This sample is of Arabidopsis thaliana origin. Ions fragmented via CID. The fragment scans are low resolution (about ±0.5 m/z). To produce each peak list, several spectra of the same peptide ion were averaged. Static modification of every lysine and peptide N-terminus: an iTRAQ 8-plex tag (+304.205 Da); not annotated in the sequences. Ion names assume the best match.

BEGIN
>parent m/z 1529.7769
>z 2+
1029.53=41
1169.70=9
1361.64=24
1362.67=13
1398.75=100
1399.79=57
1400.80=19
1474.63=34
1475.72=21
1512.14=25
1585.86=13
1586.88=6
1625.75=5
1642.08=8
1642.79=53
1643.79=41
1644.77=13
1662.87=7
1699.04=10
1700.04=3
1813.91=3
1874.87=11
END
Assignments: y8-NH3 1169.70, b10 1361.64, b10 iso1 1362.67, y10 1398.75, y10 iso1 1399.79, b11 1474.63, b11 iso1 1475.72, b13-H2O 1642.79, b13-H2O iso1 1643.79
Match: TGYTGEDGFEISVPDEHAVDLAK [0.60] or something else [0.40]